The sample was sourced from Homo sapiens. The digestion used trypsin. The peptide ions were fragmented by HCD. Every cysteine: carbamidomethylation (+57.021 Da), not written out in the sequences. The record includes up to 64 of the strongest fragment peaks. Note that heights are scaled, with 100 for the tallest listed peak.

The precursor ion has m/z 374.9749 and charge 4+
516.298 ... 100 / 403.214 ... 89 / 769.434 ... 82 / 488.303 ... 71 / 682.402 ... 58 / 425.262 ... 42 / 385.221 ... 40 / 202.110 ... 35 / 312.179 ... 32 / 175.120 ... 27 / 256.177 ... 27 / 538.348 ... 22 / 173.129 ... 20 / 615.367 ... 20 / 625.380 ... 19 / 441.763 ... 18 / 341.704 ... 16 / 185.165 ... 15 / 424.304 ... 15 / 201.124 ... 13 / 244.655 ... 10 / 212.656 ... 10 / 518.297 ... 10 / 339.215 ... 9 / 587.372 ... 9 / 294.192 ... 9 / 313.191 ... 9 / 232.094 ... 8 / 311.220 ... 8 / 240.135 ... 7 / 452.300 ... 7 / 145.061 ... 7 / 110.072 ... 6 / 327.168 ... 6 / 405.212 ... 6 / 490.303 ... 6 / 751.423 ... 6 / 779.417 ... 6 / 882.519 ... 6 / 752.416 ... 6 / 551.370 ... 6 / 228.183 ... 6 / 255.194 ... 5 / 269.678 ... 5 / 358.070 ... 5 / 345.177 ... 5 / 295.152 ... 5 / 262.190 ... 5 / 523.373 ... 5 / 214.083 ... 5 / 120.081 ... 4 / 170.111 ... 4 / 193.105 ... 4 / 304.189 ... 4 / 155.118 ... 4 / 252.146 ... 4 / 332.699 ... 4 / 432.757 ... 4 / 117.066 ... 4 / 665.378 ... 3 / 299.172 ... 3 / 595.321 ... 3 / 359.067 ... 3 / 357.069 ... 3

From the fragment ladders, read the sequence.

The precursor sits at m/z 374.9749 with charge 4+, so the neutral mass is 1495.870 Da.

y series, read from the C-terminus, beginning at water plus a proton (19.018):
y1 175.120: +156.102 = R
y2 312.179: +137.059 = H
y3 425.262: +113.083 = L/I
y4 538.348: +113.086 = L/I
y5 625.380: +87.032 = S
y6 682.402: +57.022 = G
y7 769.434: +87.032 = S
y8 882.519: +113.085 = L/I
How far from the last y ion to MH+? 614.36 = an unresolved gap

From the N-terminus, the b series, with one proton (1.007) as its origin:
b2 256.177: +255.170 = maybe R + V; order not shown
b3 403.214: +147.037 = M(+15.99)
b4 516.298: +113.084 = L/I
b5 615.367: +99.069 = V

Combined: [255.170 Da]M(ox)LVLSGSLLHR. These steps give only the mass of each gap. Leu and Ile weigh the same, so both are written L.

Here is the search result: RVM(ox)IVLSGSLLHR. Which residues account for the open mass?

RV accounts for the 255.170 gap (calc. 255.170).
Its calculated mass is 1495.866 Da, and the precursor gives 1495.870.

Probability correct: 99%
Annotated peaks: 110.072 = imm. H | 117.066 = int. SG-28 | 145.061 = int. SG | 173.129 = int. LS-28 | 175.120 = y1 | 193.105 = b3-18(2+) | 201.124 = int. LS | 202.110 = b3(2+) | 214.083 = int. SGS-18 | 228.183 = a2 | 232.094 = int. SGS | 256.177 = b2 | 269.678 = y4(2+) | 295.152 = y2-17 | 304.189 = y5-18(2+) | 312.179 = y2 | 313.191 = y5(2+) | 332.699 = y6-18(2+) | 339.215 = b3-64 | 341.704 = y6(2+) | 345.177 = int. LSGS | 385.221 = y7(2+) | 403.214 = b3 | 425.262 = y3 | 432.757 = y8-18(2+) | 441.763 = y8(2+) | 452.300 = b4-64 | 488.303 = a4 | 516.298 = b4 | 538.348 = y4 | 551.370 = b5-64 | 587.372 = a5 | 615.367 = b5 | 625.380 = y5 | 665.378 = y6-17 | 682.402 = y6 | 751.423 = y7-18 | 769.434 = y7 | 882.519 = y8